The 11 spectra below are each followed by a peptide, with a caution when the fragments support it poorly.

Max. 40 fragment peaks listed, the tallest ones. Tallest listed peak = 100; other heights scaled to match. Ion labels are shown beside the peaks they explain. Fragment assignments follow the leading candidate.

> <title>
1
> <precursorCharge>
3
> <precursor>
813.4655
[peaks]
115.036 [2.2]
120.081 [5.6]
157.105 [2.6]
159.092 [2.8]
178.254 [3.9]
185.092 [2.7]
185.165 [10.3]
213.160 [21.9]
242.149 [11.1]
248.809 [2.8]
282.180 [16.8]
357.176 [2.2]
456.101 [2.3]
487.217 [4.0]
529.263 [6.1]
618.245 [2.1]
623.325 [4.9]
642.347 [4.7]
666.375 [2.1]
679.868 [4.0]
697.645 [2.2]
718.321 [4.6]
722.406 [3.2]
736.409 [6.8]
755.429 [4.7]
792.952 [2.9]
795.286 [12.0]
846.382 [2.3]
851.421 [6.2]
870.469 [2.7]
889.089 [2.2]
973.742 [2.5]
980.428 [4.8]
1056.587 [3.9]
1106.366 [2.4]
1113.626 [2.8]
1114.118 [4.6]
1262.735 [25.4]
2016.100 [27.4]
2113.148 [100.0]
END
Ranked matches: not identified

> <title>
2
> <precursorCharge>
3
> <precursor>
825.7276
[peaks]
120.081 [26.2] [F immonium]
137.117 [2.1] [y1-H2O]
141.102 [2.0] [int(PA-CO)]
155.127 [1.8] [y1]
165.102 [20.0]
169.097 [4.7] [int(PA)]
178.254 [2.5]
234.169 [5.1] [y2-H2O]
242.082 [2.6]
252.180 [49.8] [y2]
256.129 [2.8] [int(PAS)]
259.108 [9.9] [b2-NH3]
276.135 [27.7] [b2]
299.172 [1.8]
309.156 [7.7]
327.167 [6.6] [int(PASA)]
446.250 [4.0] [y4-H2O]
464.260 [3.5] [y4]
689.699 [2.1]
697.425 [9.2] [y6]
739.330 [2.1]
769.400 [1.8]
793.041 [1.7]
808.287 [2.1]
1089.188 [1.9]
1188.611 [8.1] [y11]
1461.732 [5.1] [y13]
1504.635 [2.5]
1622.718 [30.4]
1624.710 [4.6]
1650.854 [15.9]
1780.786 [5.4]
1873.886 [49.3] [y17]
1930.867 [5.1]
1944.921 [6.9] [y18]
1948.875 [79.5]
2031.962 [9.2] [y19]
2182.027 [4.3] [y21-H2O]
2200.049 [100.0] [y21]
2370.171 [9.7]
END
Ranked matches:
1. FQPASAPAEDC(+57.02)ISSSTEPK(+8.01)PDPK(+8.01) 0.90
Modifications: carbamidomethylation on C11, a heavy SILAC label on K19 and a heavy SILAC label on K23 | Calculated monoisotopic mass: 2474.1606 Da | Bonds covered: 10 of 22 | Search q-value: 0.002 | Residues whose order the peaks leave open: F1-Q2, P3-A4, P7-D10, C11-I12, S13-E17, P18-K19, P20-D21

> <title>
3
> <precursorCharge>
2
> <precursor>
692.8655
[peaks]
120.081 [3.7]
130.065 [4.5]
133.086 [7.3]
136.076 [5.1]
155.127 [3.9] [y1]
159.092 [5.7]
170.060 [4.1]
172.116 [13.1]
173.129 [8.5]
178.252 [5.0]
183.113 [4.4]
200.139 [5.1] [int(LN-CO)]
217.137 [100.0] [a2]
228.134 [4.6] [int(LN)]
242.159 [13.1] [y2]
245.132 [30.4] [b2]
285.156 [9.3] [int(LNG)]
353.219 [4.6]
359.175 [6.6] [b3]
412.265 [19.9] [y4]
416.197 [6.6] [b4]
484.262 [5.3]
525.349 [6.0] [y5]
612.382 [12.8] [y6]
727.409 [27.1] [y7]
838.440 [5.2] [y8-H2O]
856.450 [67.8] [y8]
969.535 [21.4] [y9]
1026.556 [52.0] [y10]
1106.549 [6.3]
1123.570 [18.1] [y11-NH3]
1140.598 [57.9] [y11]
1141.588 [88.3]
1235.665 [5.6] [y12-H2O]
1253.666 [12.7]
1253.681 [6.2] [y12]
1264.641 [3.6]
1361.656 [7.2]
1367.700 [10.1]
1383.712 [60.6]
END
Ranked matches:
1. MLNGLEDSIGLSK(+8.01) 0.99
Modifications: a heavy SILAC label on K13 | Calculated monoisotopic mass: 1383.7159 Da | Bonds covered: 11 of 12 | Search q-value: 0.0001 | Residues whose order the peaks leave open: G10-L11

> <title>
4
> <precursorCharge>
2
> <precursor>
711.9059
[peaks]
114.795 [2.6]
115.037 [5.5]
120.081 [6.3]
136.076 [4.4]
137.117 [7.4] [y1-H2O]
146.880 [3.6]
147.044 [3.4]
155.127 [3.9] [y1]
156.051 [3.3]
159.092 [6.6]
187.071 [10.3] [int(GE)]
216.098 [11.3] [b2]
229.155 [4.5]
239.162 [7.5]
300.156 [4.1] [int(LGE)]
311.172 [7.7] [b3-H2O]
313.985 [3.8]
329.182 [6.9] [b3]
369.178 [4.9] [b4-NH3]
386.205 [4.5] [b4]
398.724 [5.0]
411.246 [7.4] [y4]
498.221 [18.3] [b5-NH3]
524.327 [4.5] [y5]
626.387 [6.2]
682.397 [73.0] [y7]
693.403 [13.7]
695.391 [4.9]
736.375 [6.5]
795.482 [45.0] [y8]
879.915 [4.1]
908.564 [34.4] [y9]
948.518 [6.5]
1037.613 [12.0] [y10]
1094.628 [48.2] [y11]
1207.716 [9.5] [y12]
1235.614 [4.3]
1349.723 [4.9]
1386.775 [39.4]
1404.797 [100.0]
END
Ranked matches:
1. QSLGELIGTLNAAK(+8.01) 0.99
Modifications: a heavy SILAC label on K14 | Calculated monoisotopic mass: 1421.7969 Da | Bonds covered: 9 of 13 | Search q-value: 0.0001 | Residues whose order the peaks leave open: Q1-S2, G8-T9, N11-A13

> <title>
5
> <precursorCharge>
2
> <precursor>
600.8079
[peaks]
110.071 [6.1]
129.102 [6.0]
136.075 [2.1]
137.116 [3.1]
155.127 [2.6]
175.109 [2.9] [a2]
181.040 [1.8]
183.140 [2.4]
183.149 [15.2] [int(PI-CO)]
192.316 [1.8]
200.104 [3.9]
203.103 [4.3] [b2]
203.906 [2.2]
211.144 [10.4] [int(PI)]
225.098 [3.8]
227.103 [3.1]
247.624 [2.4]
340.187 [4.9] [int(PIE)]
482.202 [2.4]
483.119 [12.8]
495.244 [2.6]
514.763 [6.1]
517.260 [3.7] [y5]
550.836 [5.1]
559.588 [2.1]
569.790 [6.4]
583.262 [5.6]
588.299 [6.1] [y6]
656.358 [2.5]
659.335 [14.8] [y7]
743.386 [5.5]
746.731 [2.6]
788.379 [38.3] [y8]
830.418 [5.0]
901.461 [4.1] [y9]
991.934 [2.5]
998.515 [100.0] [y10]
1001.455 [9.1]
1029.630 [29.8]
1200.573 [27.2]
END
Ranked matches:
1. TTPIEAASSGTR(+10.01) 0.99
Modifications: a heavy SILAC label on R12 | Calculated monoisotopic mass: 1199.6021 Da | Bonds covered: 6 of 11 | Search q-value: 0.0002 | Residues whose order the peaks leave open: S8-R12

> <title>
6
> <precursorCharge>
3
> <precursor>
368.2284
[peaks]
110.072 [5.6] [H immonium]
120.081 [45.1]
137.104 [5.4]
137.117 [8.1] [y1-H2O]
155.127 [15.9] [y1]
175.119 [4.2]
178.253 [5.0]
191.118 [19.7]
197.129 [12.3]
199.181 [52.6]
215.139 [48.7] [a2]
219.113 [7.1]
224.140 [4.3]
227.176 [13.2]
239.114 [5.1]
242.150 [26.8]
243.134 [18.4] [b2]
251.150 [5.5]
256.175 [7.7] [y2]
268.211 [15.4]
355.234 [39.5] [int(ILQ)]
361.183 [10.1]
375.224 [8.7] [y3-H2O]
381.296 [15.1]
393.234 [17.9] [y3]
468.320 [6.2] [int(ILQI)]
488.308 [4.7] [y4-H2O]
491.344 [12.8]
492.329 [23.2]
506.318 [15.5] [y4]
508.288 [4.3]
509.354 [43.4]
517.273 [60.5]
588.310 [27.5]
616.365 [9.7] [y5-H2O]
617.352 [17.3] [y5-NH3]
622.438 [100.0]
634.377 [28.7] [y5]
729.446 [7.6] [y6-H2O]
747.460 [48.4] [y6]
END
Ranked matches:
1. LEILQIHTK(+8.01) 0.99
Modifications: a heavy SILAC label on K9 | Calculated monoisotopic mass: 1101.6637 Da | Bonds covered: 7 of 8 | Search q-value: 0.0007 | Residues whose order the peaks leave open: L1-E2

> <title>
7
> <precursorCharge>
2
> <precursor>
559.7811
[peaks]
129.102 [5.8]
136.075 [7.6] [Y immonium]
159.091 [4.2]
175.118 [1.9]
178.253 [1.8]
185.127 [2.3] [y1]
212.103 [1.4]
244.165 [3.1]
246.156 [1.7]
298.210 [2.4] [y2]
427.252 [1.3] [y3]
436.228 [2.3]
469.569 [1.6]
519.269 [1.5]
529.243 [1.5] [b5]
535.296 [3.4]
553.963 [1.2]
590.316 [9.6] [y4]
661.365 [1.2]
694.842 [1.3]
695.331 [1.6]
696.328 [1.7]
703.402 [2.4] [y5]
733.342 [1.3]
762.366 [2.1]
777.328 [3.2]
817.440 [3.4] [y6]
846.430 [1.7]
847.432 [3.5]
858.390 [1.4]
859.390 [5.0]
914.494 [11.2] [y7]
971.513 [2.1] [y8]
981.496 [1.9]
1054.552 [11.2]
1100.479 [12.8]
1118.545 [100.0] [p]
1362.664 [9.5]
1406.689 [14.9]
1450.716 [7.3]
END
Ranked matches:
1. M(+15.99)GPNIYELR(+10.01) 0.99
Modifications: oxidation on M1 and a heavy SILAC label on R9 | Calculated monoisotopic mass: 1117.5465 Da | Bonds covered: 8 of 8 | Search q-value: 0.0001 | Residues whose order the peaks leave open: none

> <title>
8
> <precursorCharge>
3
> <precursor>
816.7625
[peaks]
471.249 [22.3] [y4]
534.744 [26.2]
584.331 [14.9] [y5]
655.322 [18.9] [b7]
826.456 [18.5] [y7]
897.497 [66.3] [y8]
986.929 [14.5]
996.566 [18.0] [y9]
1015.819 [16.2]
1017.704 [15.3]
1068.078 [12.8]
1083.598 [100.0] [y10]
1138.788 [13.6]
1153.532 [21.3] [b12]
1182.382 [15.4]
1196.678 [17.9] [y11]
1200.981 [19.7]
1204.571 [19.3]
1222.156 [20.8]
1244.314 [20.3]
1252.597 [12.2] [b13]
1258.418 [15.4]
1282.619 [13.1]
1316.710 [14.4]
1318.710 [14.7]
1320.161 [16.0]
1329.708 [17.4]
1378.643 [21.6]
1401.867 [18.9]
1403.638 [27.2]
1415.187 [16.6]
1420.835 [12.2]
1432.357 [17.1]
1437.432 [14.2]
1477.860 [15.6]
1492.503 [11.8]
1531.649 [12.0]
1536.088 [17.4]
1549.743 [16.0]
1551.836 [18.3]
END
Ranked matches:
1. LAPANGMPTGENVISVAELINAMK(+8.01) 0.90
Modifications: a heavy SILAC label on K24 | Calculated monoisotopic mass: 2447.2644 Da | Bonds covered: 9 of 23 | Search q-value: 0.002 | Residues whose order the peaks leave open: L1-M7, P8-N12, E18-L19, N21-K24

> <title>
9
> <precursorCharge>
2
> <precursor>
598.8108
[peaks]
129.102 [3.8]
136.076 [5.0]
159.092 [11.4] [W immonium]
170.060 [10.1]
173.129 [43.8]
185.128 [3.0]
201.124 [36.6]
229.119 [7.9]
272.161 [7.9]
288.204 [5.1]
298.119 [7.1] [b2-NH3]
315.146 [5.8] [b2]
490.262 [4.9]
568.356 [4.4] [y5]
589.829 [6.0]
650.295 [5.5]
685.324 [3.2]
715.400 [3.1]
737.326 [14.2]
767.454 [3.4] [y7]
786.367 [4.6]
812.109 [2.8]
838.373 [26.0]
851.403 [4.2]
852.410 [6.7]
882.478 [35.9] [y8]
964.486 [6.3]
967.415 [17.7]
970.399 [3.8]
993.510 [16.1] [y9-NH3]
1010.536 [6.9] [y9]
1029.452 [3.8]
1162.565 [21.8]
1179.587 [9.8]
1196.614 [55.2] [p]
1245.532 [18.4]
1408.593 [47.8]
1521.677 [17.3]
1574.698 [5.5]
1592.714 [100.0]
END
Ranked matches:
1. WQDAQATLQK(+8.01) 0.85
Modifications: a heavy SILAC label on K10 | Calculated monoisotopic mass: 1195.6077 Da | Bonds covered: 4 of 9 | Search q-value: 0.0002 | Residues whose order the peaks leave open: A4-Q5, A6-K10

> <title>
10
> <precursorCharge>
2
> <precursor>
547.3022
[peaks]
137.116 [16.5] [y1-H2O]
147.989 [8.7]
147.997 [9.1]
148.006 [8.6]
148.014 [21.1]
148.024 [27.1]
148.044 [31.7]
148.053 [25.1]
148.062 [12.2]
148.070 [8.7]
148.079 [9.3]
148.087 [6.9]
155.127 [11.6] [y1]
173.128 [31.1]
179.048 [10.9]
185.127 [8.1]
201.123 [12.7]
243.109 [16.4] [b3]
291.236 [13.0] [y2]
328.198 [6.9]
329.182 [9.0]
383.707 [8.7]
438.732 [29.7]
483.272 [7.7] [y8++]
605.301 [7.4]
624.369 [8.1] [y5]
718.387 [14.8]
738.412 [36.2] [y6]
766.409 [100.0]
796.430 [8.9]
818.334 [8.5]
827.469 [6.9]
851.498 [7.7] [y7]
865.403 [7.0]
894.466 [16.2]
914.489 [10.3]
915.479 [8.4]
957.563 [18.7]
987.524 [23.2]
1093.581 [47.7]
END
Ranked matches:
1. GANINAFDK(+8.01)K(+8.01) 0.90
Modifications: a heavy SILAC label on K9 and a heavy SILAC label on K10 | Calculated monoisotopic mass: 1092.5899 Da | Bonds covered: 6 of 9 | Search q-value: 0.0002 | Residues whose order the peaks leave open: G1-A2, A6-D8

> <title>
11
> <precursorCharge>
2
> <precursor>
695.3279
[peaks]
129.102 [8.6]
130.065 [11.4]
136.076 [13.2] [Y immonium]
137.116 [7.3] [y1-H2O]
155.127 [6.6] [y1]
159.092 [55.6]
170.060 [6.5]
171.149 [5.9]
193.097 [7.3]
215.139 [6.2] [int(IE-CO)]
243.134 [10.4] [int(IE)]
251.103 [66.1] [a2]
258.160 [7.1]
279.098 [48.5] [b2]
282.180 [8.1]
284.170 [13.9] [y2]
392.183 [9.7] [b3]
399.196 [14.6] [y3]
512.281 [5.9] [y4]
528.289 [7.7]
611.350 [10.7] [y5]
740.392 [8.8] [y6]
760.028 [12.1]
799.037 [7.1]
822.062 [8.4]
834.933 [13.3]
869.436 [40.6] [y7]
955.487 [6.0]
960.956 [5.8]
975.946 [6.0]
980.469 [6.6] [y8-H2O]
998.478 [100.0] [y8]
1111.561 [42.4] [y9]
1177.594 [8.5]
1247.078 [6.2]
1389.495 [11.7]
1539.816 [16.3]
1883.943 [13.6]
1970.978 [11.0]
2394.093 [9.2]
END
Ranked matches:
1. DYIEEEVIDEK(+8.01) 0.99
Modifications: a heavy SILAC label on K11 | Calculated monoisotopic mass: 1388.6439 Da | Bonds covered: 9 of 10 | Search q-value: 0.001 | Residues whose order the peaks leave open: D1-Y2

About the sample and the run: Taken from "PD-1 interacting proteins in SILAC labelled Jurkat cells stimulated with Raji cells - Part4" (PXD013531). The sample was taken from Homo sapiens. The protease used was trypsin. What were the spectra measured on? Orbitrap Fusion Lumos. Fragment m/z values are singly charged equivalents where a charge could be assigned, and as recorded otherwise.